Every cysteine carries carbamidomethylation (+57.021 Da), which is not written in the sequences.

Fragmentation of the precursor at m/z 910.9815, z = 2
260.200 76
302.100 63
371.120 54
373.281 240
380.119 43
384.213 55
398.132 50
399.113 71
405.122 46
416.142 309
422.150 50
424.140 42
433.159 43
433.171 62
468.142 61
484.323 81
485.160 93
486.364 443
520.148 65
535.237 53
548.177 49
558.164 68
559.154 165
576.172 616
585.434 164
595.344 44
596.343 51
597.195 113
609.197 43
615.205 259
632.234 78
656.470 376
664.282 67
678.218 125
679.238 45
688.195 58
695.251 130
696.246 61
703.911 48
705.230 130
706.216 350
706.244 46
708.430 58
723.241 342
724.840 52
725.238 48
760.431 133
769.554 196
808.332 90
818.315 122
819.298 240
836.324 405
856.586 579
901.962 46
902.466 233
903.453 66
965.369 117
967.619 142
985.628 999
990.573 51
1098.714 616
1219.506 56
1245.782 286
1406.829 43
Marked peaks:
- y2 +LK, 260.200
- y3 +L, 373.281
- y4 +L, 486.364
- y5 +V, 585.434
- y6 +A, 656.470
- y7 +L, 769.554
- y8 +S, 856.586
- y9 +E, 985.628
- y10 +I, 1098.714
- y11 +F, 1245.782
- y13^2+ +NC, 760.431
- b3 +DGE, 302.100
- b4 +N, 416.142
- b5 +C, 576.172
- b6 +F, 723.241
- b7 +I, 836.324
- b8 +E, 965.369
- y9-H2O, 967.619
- b4-H2O, 398.132
- b4-NH3, 399.113
- b5-H2O, 558.164
- b6-H2O, 705.230
- b6-NH3, 706.216
- b7-H2O, 818.315
- b7-NH3, 819.298
- a5, 548.177
- a6, 695.251
- a7, 808.332
- precursor-NH3^2+, 902.466
- NCF internal, 422.150
- NCFI internal, 535.237
Candidates:
1) DGENCFIESLAVLLLK, probability 0.99
Modified residues: only the fixed ones
Observed mass: 1819.948 Da
Order taken from the database: D1-E3, L15-K16

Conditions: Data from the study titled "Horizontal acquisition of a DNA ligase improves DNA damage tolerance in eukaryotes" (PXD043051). Biological source: Adineta vaga. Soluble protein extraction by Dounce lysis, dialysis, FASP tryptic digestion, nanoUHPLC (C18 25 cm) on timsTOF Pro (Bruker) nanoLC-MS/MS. Experimental condition: material: whole animal soluble protein extract. The proteins were cleaved with trypsin. Measured on timsTOF Pro.